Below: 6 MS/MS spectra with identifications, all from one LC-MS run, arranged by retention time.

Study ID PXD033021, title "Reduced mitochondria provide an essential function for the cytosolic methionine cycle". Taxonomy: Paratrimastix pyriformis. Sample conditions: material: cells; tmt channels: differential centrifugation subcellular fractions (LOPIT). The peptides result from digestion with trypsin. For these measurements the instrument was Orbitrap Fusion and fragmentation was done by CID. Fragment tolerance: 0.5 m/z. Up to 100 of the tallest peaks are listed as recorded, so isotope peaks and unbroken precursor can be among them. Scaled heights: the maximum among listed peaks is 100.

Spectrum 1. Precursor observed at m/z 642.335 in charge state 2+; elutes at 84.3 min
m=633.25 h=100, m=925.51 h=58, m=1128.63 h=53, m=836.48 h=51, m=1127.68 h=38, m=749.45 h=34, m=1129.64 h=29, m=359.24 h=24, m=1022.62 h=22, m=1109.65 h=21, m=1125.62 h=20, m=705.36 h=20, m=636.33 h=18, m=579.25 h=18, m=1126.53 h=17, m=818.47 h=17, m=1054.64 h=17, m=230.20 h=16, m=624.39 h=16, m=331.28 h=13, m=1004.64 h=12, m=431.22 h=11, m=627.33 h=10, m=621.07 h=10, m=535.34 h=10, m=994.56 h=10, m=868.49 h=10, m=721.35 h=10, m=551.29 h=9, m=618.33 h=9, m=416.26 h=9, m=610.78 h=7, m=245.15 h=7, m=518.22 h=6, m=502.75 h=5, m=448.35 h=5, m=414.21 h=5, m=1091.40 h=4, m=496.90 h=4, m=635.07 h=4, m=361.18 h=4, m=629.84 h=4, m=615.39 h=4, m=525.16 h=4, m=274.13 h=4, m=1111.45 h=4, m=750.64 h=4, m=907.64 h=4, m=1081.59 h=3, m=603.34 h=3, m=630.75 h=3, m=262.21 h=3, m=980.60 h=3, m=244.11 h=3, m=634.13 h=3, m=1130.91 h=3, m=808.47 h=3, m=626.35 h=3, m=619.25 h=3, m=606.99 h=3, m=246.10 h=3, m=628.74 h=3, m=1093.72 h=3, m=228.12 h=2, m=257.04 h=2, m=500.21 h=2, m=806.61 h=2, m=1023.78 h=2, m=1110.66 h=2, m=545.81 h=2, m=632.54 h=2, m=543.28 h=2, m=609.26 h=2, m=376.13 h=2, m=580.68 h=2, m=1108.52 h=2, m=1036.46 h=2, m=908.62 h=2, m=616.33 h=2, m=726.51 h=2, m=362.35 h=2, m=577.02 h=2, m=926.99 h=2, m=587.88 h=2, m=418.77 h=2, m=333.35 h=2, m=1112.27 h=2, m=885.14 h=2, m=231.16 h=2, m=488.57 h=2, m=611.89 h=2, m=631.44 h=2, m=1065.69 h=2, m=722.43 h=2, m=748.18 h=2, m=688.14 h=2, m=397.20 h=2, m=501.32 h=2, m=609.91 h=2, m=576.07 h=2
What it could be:
1) (+229.16)-EGYGLSWSR, probability 99%
Molecular formula: C55[13C]4H87N14[15N]O17
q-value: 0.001
Fragment assignments: 245.15 = y2-17; 262.21 = y2; 331.28 = a1; 359.24 = b1; 416.26 = b2; 431.22 = y3-17; 448.35 = y3; 535.34 = y4; 551.29 = a3; 579.25 = b3; 618.33 = b4-18; 619.25 = b4-18 isotope; 633.25 = p-18^2; 636.33 = b4; 705.36 = y6; 749.45 = b5; 750.64 = b5 isotope; 808.47 = a6; 818.47 = b6-18; 836.48 = b6; 868.49 = y7; 925.51 = y8; 994.56 = a7; 1004.64 = b7-18; 1022.62 = b7; 1023.78 = b7 isotope; 1081.59 = a8; 1109.65 = b8; 1110.66 = b8 isotope

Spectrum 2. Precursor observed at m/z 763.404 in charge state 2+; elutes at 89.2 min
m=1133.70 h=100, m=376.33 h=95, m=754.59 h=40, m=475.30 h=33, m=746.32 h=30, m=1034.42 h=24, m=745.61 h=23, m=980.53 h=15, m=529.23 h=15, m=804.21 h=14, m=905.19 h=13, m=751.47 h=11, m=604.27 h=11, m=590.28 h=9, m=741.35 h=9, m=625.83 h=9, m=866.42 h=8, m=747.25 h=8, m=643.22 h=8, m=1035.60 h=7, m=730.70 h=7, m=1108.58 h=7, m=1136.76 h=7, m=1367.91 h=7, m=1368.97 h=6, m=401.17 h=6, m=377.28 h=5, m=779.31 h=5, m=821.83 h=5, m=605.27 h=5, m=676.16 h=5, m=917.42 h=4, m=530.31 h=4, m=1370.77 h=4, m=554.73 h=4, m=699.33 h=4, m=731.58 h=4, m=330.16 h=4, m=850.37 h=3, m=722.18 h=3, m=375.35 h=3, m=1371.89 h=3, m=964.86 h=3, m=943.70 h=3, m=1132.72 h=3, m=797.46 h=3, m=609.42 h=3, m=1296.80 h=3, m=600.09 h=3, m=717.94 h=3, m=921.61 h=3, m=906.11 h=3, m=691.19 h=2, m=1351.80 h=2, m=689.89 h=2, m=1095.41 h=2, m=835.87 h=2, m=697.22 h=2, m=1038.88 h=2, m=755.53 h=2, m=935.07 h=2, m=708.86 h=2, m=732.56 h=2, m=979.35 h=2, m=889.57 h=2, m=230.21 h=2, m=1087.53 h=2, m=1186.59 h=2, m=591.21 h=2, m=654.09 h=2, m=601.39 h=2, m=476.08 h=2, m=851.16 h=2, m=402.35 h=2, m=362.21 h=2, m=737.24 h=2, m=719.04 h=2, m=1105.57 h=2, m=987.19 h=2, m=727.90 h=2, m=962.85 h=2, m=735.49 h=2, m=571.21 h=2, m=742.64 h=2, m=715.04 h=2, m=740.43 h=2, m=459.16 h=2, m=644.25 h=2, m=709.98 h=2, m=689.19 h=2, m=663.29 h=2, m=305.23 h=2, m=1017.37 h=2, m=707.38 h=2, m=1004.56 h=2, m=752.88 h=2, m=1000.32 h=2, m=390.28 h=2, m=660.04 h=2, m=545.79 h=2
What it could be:
1) (+229.16)-C(+57.02)TNAAGLSTVFR, probability 90%
Molecular formula: C62[13C]4H109N18[15N]O20S
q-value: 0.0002
Fragment assignments: 609.42 = y5; 676.16 = b4; 754.59 = p-18^2; 779.31 = y7; 804.21 = b6; 850.37 = y8; 917.42 = b7; 921.61 = y9; 1136.76 = y11; 1351.80 = b11

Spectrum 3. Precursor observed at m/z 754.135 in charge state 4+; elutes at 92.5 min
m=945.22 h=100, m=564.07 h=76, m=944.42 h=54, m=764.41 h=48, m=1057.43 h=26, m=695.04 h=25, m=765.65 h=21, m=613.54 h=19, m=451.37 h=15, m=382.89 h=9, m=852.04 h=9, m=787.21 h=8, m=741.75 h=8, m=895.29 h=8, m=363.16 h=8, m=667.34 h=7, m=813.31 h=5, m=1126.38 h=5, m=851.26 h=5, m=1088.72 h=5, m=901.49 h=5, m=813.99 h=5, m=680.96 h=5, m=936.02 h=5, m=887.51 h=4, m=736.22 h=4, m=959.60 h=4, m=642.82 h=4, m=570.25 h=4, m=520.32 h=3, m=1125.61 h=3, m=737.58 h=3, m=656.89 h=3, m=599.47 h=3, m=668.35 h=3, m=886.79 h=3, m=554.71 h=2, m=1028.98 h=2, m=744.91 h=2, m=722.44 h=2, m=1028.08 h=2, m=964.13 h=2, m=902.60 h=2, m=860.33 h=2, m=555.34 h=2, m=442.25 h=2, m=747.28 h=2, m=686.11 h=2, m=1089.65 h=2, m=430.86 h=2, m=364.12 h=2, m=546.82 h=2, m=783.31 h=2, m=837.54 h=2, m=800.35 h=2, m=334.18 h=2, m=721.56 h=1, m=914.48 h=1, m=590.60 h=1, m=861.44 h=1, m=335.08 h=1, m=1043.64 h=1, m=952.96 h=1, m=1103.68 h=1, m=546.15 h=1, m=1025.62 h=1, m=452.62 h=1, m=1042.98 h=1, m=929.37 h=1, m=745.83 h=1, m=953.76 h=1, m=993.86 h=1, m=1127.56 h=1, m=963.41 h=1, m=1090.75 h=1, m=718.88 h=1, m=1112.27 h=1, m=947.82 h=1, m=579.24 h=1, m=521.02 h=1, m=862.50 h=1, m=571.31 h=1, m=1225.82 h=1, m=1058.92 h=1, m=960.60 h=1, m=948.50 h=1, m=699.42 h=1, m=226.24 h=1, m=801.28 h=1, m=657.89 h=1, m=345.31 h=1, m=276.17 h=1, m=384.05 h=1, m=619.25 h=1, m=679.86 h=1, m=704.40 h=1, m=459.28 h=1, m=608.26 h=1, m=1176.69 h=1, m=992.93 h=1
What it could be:
1) (+229.16)-TQC(+57.02)QLVEHYIAEADPQHPPPQAVR, probability 99%
Molecular formula: C129[13C]4H206N37[15N]O40S
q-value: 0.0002
Fragment assignments: 382.89 = y7^2; 442.25 = b2-17; 451.37 = y8^2; 564.07 = y10^2; 570.25 = y5; 571.31 = y5 isotope; 613.54 = b8^2; 656.89 = y12^2; 667.34 = y6; 668.35 = y6 isotope; 695.04 = b9^2; 747.28 = b4; 764.41 = y7; 787.21 = b11^2; 813.31 = y15^2; 860.33 = b5; 861.44 = b5 isotope; 901.49 = y8; 902.60 = y8 isotope; 944.42 = b14^2; 959.60 = b6; 960.60 = b6 isotope; 1028.08 = y18^2; 1057.43 = b16^2

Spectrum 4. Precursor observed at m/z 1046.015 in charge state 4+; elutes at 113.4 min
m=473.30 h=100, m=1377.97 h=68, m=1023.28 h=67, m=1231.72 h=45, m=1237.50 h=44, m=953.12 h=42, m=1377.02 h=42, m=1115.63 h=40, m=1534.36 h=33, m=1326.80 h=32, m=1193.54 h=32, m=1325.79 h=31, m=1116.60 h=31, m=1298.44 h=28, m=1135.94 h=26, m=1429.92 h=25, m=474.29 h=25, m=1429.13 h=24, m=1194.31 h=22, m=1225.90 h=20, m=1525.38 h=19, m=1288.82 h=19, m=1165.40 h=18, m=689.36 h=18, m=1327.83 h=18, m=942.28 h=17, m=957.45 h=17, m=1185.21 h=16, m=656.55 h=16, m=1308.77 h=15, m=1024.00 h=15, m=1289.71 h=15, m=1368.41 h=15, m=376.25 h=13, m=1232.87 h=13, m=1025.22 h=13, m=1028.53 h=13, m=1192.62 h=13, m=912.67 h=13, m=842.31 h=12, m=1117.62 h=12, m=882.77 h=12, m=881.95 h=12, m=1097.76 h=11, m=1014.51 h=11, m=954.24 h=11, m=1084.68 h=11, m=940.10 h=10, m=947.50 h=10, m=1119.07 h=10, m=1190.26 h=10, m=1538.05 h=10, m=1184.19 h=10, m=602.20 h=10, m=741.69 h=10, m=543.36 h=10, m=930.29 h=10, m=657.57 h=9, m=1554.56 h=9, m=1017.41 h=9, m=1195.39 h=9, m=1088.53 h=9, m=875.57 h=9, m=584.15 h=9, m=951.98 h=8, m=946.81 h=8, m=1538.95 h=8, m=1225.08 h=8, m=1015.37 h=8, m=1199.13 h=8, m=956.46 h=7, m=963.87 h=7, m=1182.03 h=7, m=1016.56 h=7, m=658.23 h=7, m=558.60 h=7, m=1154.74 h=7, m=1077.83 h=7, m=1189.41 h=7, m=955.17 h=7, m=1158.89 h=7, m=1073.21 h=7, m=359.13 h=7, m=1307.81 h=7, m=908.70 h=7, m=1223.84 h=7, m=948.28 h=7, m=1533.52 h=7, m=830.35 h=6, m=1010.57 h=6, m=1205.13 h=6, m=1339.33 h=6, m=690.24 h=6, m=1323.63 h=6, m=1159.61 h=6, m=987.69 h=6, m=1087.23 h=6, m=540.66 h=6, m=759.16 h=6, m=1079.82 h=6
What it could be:
1) (+229.16)-EIALGEDGTPLPDPEEEEEDK(+229.16)PEEGAADASEPK(+229.16), probability 99%
Molecular formula: C170[13C]12H285N38[15N]3O70
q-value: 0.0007
Fragment assignments: 359.13 = b1; 376.25 = y1; 473.30 = y2; 474.29 = y2 isotope; 543.36 = b3; 656.55 = b4; 689.36 = y4; 690.24 = y4 isotope; 875.57 = y6; 953.12 = y22^3; 957.45 = b7; 1014.51 = b8; 1015.37 = b8 isotope; 1023.28 = y24^3; 1115.63 = b9; 1116.60 = b9 isotope; 1237.50 = y31^3; 1307.81 = b11-18; 1325.79 = b11; 1326.80 = b11 isotope; 1377.02 = b21^2; 1429.13 = y22^2; 1429.92 = y12; 1554.56 = b24^2

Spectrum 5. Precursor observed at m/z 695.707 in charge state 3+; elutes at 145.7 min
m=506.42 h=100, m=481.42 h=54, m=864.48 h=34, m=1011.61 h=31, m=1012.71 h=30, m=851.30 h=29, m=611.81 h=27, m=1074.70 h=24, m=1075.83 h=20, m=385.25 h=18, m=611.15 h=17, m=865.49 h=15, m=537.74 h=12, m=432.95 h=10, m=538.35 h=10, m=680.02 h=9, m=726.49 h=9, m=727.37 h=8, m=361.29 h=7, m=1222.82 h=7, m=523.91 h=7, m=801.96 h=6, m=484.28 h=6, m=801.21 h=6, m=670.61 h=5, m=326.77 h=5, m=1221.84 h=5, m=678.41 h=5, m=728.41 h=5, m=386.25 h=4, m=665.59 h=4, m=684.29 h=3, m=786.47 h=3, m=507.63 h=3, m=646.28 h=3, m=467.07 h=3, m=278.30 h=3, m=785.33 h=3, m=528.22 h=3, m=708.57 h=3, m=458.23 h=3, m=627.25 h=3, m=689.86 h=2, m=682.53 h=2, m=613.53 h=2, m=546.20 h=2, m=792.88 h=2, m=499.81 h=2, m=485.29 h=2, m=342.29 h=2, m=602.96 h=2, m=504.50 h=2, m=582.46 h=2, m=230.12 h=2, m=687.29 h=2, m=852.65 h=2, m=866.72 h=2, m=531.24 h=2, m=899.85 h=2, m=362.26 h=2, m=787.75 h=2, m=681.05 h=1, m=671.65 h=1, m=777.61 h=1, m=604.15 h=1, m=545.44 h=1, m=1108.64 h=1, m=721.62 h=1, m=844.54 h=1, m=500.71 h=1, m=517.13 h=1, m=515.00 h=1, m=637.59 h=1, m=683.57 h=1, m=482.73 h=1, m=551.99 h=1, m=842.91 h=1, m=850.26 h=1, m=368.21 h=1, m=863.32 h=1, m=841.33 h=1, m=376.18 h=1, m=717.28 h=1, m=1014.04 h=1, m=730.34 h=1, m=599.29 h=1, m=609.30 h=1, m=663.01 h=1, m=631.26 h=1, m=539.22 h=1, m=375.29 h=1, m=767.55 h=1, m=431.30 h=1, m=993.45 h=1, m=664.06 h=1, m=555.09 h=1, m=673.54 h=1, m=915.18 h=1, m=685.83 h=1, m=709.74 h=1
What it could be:
1) (+229.16)-MPPPPDPLPEDWVPLR, probability 99%
Molecular formula: C95[13C]4H150N21[15N]O25S
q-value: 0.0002
Fragment assignments: 361.29 = b1; 362.26 = b1 isotope; 385.25 = y3; 386.25 = y3 isotope; 432.95 = b6^2; 481.42 = b7^2; 484.28 = y4; 485.29 = y4 isotope; 506.42 = y8^2; 537.74 = b8^2; 611.81 = y10^2; 670.61 = y5; 671.65 = y5 isotope; 851.30 = b13^2; 864.48 = b6; 865.49 = b6 isotope; 1011.61 = y8; 1074.70 = b8; 1075.83 = b8 isotope; 1221.84 = y10

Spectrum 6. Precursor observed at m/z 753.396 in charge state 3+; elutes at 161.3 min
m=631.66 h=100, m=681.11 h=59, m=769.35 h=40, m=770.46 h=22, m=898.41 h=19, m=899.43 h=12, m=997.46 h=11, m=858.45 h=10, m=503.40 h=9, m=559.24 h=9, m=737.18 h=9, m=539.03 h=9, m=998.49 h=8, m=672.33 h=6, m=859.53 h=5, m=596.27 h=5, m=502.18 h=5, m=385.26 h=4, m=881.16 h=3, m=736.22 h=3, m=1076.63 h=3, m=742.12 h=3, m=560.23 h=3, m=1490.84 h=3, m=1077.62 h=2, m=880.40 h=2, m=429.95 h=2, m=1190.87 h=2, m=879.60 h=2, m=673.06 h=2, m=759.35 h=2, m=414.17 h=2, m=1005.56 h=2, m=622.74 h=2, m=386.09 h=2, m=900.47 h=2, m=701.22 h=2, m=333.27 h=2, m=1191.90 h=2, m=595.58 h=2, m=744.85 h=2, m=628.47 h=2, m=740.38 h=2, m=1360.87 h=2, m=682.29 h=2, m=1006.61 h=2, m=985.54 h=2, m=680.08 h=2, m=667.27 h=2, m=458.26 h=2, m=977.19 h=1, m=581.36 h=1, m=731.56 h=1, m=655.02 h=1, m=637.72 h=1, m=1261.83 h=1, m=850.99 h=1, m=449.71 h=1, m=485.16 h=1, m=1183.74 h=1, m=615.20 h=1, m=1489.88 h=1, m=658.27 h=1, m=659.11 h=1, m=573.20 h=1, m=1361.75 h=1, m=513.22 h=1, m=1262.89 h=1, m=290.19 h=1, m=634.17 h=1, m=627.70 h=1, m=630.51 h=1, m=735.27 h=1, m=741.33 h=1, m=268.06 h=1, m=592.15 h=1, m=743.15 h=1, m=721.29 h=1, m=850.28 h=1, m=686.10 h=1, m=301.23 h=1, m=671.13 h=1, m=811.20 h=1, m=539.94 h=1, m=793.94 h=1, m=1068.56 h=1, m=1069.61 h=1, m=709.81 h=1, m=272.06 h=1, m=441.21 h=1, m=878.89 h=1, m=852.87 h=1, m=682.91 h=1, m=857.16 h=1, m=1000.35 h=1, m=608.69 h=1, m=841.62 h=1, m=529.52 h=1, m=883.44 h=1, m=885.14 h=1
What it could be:
1) (+229.16)-ALVDMVFANAVEPLGPDDR, probability 99%
Molecular formula: C97[13C]4H161N24[15N]O31S
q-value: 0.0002
Fragment assignments: 385.26 = y7^2; 414.17 = b2; 502.18 = y4; 503.40 = b7^2; 539.03 = b8^2; 559.24 = y5; 560.23 = y5 isotope; 596.27 = b9^2; 631.66 = b10^2; 672.33 = y6; 681.11 = b11^2; 759.35 = b5; 769.35 = y7; 770.46 = y7 isotope; 858.45 = b6; 859.53 = b6 isotope; 880.40 = y8-18; 898.41 = y8; 899.43 = y8 isotope; 997.46 = y9; 998.49 = y9 isotope; 1005.56 = b7; 1076.63 = b8; 1077.62 = b8 isotope